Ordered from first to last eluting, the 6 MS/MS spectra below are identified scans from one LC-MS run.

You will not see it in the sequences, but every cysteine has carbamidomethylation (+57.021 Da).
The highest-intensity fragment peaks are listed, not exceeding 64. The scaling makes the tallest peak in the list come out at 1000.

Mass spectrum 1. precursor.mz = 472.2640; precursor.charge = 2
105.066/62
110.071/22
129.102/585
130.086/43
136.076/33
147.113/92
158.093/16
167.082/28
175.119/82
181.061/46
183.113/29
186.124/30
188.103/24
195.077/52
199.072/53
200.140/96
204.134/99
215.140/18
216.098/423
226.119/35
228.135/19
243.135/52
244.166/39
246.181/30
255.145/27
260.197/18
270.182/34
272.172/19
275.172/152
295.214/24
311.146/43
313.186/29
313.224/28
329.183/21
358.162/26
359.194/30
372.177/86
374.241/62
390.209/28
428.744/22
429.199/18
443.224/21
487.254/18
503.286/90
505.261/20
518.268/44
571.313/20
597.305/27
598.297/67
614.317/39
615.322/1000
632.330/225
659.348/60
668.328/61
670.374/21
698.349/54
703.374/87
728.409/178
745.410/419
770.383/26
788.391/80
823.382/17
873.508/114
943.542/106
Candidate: TLRDPDVK [probable]
Precursor error: +0.0 ppm; Protein: NADH dehydrogenase [ubiquinone] 1 alpha subcomplex subunit 10, mitochondrial (g.27395, A0A1B6FVR3); Precursor neutral mass: 942.513 Da
Explained peaks:
ion	m/z
y1-H2O	129.102
y1-NH3	130.086
y1	147.113
b2	215.140
y2	246.181
b7-H2O(2+)	390.209
b6	698.349
Probable second peptide in the scan: AKLEEVAGK (2+), giving b2 200.140, y2 204.134, y3 275.172, b3 313.224, y4 374.241, y5 503.286, b6 670.374, y7 745.410, y8 873.508

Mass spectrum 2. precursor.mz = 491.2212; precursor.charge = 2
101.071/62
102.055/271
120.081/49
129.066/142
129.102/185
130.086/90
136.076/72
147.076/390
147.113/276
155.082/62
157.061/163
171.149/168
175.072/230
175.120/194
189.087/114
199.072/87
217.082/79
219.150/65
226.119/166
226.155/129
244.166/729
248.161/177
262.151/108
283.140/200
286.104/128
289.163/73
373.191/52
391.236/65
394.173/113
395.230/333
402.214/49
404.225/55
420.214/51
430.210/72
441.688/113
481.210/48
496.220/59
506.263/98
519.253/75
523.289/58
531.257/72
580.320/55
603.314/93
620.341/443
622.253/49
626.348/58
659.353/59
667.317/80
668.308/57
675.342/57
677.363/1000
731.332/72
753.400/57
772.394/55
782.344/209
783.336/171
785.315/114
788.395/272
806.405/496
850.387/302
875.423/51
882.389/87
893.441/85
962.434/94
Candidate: VPYEDACK [probable]
Precursor error: +0.5 ppm; Protein: Uncharacterized protein (g.19626, A0A1B6G1C7); Precursor neutral mass: 980.428 Da
Explained peaks:
ion	m/z
E immonium	102.055
y1-H2O	129.102
y1-NH3	130.086
Y immonium	136.076
y1	147.113
y7(2+)	441.688
y5	622.253
y6	785.315
Probable second peptide in the scan: SSEGPQFTK (2+), giving b2 175.072, y2 248.161, y3 395.230, y4 523.289, y5 620.341, y6 677.363, y7 806.405, y8 893.441

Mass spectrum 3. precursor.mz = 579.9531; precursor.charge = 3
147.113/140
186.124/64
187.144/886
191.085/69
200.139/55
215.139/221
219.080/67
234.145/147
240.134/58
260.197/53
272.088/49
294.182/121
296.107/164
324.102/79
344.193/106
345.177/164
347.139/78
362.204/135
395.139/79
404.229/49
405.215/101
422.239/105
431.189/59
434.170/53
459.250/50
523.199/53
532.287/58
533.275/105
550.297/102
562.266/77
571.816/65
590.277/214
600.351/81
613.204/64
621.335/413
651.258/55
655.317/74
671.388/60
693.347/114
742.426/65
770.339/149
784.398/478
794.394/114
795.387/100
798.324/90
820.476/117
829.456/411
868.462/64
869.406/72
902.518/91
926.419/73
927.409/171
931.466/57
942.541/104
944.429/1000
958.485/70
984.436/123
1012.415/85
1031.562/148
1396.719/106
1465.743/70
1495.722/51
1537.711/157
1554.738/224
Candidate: IEKEDESLTAYHFR [probable]
Precursor error: +0.3 ppm; Precursor neutral mass: 1736.837 Da
Explained peaks:
ion	m/z
a2	215.139
y3	459.250
y5	693.347
y6	794.394
y12	1495.722

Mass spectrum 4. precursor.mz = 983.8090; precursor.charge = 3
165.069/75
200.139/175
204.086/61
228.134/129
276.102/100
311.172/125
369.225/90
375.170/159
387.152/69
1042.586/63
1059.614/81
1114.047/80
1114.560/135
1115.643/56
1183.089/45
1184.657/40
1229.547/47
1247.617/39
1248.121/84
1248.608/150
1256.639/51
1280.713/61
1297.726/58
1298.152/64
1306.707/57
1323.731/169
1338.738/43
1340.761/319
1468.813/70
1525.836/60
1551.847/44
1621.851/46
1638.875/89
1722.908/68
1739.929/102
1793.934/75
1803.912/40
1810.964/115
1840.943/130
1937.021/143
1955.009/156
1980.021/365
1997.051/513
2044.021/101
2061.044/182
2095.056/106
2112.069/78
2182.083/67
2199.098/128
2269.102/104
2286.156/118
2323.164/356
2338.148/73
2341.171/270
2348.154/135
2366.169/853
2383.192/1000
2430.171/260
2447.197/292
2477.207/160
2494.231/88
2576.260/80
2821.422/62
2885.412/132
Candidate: NLM(+15.99)QPSSDWATSM(+15.99)QPPSPPRPSRPPR [probable]
Precursor error: +1.0 ppm; Protein: Uncharacterized protein (g.33576, A0A1B6GL70); Precursor neutral mass: 2948.405 Da
Explained peaks:
ion	m/z
a2	200.139
b2	228.134
b3-CH4SO	311.172
y3	369.225
b3	375.170
internal PSSD	387.152
y9-NH3	1042.586
y9	1059.614
y12-NH3	1323.731
y12	1340.761
y13	1468.813
y14-CH4SO	1551.847
y15-CH4SO	1638.875
y16-CH4SO	1739.929
y16	1803.912
y17-CH4SO	1810.964
y18-CH4SO	1997.051
y18-NH3	2044.021
y18	2061.044
y19-CH4SO	2112.069
y20-CH4SO	2199.098
y22-CH4SO	2383.192
y22-NH3	2430.171
y22	2447.197

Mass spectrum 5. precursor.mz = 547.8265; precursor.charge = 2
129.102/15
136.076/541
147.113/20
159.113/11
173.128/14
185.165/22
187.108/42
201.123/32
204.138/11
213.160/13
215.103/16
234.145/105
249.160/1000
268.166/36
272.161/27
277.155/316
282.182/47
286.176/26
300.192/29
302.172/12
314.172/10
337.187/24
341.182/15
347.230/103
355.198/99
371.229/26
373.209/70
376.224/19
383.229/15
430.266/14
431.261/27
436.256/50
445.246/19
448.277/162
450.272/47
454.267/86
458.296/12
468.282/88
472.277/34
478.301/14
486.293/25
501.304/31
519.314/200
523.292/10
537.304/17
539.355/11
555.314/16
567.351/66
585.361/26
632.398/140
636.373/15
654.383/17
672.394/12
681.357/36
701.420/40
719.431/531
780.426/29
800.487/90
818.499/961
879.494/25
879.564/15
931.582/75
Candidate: YIVSIATLSK [confident]
Precursor error: +0.1 ppm; Protein: Cytosol aminopeptidase (g.22067, A0A1B6F8M8); Precursor neutral mass: 1093.638 Da
Explained peaks:
ion	m/z
y1-H2O	129.102
Y immonium	136.076
y1	147.113
internal VS-CO	159.113
internal SI-CO	173.128
internal IV-CO	185.165
internal VS	187.108
internal SI	201.123
internal IV	213.160
y2	234.145
a2	249.160
internal IAT-H2O	268.166
internal SIA	272.161
b2	277.155
internal IVS-H2O	282.182
internal IAT	286.176
internal IVS	300.192
internal TLS	302.172
y3	347.230
internal VSIA	371.229
internal SIAT	373.209
b3	376.224
y4-H2O	430.266
b4-H2O	445.246
y4	448.277
y5-H2O	501.304
y5	519.314
y6	632.398
y7-H2O	701.420
y7	719.431
y8-H2O	800.487
y8	818.499
y9	931.582
Probable second peptide in the scan: DVVVYLETR (2+), giving b2 215.103, b3 314.172, y5 681.357, y6 780.426, y7 879.494

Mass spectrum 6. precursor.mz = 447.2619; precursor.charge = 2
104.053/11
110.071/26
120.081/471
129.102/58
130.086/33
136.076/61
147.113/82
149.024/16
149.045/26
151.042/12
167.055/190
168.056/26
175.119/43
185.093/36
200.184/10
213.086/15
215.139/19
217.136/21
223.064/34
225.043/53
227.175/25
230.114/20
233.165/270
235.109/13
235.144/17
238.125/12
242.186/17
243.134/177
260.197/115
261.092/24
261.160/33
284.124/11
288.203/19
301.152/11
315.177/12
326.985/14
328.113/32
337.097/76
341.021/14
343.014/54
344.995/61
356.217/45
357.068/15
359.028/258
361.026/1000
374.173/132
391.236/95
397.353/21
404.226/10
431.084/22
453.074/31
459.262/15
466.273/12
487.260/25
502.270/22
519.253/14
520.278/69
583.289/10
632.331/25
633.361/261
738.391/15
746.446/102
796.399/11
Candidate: FLLEMLK [confident]
Precursor error: +0.0 ppm; Protein: DUF4795 domain-containing protein (g.27942, A0A1B6GVF0); Precursor neutral mass: 892.509 Da
Explained peaks:
ion	m/z
M immonium	104.053
F immonium	120.081
y1-H2O	129.102
y1-NH3	130.086
y1	147.113
a2	233.165
y2-H2O	242.186
y2	260.197
b2	261.160
internal LLE	356.217
internal LEM	374.173
y3	391.236
internal LLEM	487.260
y4-H2O	502.270
y4	520.278
y5	633.361
y6	746.446

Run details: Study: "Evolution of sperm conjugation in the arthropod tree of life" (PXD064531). The study traces how sperm conjugation evolved across arthropods and uses comparative proteomics of spermatostyles (sperm conjugate structures) from true bugs to test for molecular convergence with beetles. Spermatostyles pooled from several males were prepared in two replicate samples per species, each split into four gel slices. The digestion used trypsin. Data acquired on Orbitrap Fusion Lumos.